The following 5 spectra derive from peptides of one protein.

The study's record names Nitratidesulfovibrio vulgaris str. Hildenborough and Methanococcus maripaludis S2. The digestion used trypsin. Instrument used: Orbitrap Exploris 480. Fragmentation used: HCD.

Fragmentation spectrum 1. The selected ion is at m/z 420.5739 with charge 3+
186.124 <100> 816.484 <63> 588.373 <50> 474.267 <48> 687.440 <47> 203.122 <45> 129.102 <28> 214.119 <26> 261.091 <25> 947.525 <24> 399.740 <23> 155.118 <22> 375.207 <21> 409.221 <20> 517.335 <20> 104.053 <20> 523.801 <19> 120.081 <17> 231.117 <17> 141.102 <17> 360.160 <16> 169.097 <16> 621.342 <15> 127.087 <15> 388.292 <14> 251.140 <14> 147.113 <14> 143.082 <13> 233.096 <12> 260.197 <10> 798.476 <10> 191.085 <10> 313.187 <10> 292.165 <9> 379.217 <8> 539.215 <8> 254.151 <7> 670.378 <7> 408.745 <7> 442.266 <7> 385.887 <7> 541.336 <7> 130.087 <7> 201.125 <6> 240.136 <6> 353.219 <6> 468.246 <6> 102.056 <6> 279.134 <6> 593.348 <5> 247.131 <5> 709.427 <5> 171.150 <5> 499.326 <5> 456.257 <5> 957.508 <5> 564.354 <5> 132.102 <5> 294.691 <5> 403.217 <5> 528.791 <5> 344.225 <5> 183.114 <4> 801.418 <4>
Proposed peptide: NVVMEVAEKIK (0.99)
Annotated peaks: 147.113 is y(1) | 260.197 is y(2) | 388.292 is y(3) | 517.335 is y(4) | 588.373 is y(5) | 294.691 is y(5)++ | 687.440 is y(6) | 344.225 is y(6)++ | 816.484 is y(7) | 408.745 is y(7)++ | 947.525 is y(8) | 474.267 is y(8)++ | 523.801 is y(9)++ | 214.119 is b(2) | 313.187 is b(3) | 129.102 is y(1)-H2O | 130.087 is y(1)-NH3 | 499.326 is y(4)-H2O | 798.476 is y(7)-H2O | 399.740 is y(7)-H2O++ | 186.124 is a(2) | 203.122 is int VM-CO | 231.117 is int VM | 233.096 is int ME-CO | 261.091 is int ME | 360.160 is int VME | 442.266 is int AEKI | 102.056 is imm E | 104.053 is imm M

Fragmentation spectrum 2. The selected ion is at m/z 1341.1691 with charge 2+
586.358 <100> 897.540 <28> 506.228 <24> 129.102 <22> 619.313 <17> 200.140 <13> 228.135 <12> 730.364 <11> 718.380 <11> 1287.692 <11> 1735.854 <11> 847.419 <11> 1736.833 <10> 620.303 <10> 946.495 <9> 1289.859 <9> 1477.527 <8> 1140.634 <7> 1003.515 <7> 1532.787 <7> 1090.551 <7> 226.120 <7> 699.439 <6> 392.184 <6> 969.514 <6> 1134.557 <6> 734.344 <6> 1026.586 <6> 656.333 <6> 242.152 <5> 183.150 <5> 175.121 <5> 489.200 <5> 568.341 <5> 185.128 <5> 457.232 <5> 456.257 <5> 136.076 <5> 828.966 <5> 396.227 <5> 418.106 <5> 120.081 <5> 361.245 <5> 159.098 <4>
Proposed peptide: NIYDIVEVGMMEFNEPTIPQTIK (0.99)
Annotated peaks: 361.245 is y(3) | 586.358 is y(5) | 699.439 is y(6) | 897.540 is y(8) | 1026.586 is y(9) | 1140.634 is y(10) | 1287.692 is y(11) | 1735.854 is y(15) | 228.135 is b(2) | 506.228 is b(4) | 619.313 is b(5) | 718.380 is b(6) | 847.419 is b(7) | 946.495 is b(8) | 1003.515 is b(9) | 1134.557 is b(10) | 129.102 is y(1)-H2O | 568.341 is y(5)-H2O | 489.200 is b(4)-NH3 | 200.140 is a(2) | 226.120 is int PQ | 392.184 is int IYD | 457.232 is int DIVE | 120.081 is imm F | 136.076 is imm Y

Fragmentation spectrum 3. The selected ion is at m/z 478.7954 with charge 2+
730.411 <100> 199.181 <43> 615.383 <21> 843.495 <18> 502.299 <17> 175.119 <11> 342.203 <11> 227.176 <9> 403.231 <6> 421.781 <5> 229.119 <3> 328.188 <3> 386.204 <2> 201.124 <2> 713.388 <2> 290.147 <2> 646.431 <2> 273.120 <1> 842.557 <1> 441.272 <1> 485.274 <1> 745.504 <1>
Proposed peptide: IIDIVLDR (0.99)
Annotated peaks: 175.119 is y(1) | 290.147 is y(2) | 403.231 is y(3) | 502.299 is y(4) | 615.383 is y(5) | 730.411 is y(6) | 843.495 is y(7) | 227.176 is b(2) | 342.203 is b(3) | 273.120 is y(2)-NH3 | 386.204 is y(3)-NH3 | 485.274 is y(4)-NH3 | 713.388 is y(6)-NH3 | 199.181 is a(2) | 201.124 is int ID-CO | 229.119 is int ID | 328.188 is int DIV | 441.272 is int IDIV

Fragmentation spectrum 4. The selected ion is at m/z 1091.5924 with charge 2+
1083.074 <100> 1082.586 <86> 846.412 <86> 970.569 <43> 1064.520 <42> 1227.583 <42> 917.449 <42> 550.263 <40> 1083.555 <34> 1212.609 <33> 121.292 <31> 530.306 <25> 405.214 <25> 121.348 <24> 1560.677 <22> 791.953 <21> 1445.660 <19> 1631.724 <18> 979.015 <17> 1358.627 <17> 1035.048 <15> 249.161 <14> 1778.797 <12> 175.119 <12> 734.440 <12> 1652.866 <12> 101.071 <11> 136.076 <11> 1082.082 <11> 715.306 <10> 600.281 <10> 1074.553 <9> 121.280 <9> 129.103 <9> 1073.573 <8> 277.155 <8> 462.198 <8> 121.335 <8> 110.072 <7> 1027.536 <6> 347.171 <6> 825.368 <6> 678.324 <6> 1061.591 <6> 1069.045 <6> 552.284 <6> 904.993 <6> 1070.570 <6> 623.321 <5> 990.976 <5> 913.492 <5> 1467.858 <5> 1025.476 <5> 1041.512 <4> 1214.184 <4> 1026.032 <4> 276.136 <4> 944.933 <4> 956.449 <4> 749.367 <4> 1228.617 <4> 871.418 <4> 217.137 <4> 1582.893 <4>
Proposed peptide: KPMGADDRIIDIVLDRANGL (0.99)
Annotated peaks: 530.306 is y(5) | 970.569 is y(9) | 1467.858 is y(13) | 734.440 is y(13)++ | 1582.893 is y(14) | 791.953 is y(14)++ | 913.492 is y(17)++ | 979.015 is y(18)++ | 1027.536 is y(19)++ | 600.281 is b(6) | 715.306 is b(7) | 871.418 is b(8) | 1212.609 is b(11) | 1652.866 is b(15) | 904.993 is b(16)++ | 1026.032 is b(19)++ | 1082.586 is precursor-H2O++ | 1083.074 is precursor-NH3++
Another precursor seems to contribute: YIQFADSMYFAPAQPYDR/2 at m/z 1092.00, with 175.119 is y(1) | 277.155 is b(2) | 405.214 is b(3) | 550.263 is y(4) | 552.284 is b(4) | 623.321 is b(5) | 678.324 is y(5) | 846.412 is y(7) | 917.449 is y(8) | 1064.520 is y(9) | 1227.583 is y(10) | 1358.627 is y(11) | 1445.660 is y(12) | 1560.677 is y(13) | 1631.724 is y(14) | 1778.797 is y(15)

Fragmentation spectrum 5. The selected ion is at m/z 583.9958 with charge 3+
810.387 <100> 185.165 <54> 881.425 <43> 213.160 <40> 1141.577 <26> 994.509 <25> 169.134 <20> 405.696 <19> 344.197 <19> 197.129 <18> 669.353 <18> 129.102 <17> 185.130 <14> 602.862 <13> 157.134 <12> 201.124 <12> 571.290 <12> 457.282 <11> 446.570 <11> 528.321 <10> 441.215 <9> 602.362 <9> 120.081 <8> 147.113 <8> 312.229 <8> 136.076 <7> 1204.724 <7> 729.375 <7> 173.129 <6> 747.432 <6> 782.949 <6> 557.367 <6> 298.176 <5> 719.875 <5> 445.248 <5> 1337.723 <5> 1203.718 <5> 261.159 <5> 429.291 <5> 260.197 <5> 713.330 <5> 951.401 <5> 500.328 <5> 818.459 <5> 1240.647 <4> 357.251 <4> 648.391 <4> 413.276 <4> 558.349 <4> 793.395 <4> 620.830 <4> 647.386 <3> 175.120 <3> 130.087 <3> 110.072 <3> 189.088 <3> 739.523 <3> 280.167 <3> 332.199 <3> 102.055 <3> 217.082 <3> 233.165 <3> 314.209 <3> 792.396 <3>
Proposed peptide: VIVTPVFLAPGNHTER (0.99)
Annotated peaks: 175.120 is y(1) | 713.330 is y(6) | 810.387 is y(7) | 405.696 is y(7)++ | 881.425 is y(8) | 441.215 is y(8)++ | 994.509 is y(9) | 1141.577 is y(10) | 571.290 is y(10)++ | 1240.647 is y(11) | 620.830 is y(11)++ | 669.353 is y(12)++ | 719.875 is y(13)++ | 213.160 is b(2) | 312.229 is b(3) | 413.276 is b(4) | 185.165 is a(2) | 157.134 is int LA-CO | 169.134 is int PV-CO | 173.129 is int VT-CO | 185.130 is int LA | 197.129 is int PV | 201.124 is int VT | 233.165 is int FL-CO | 261.159 is int FL | 280.167 is int VTP-H2O | 298.176 is int VTP | 314.209 is int IVT | 332.199 is int FLA | 344.197 is int PVF | 445.248 is int TPVF | 457.282 is int PVFL | 528.321 is int PVFLA | 102.055 is imm E | 110.072 is imm H | 120.081 is imm F

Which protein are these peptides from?
Sirohydrochlorin cobaltochelatase (cbiX, P61819, Methanococcus maripaludis).

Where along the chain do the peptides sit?
NVVMEVAEKIK (18-28), NIYDIVEVGMMEFNEPTIPQTIK (31-53), VIVTPVFLAPGNHTER (63-78), KPMGADDRIIDIVLDRANGL (125-144), IIDIVLDR (133-140).

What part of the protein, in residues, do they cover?
covered=70; length=144 residues; coverage=49%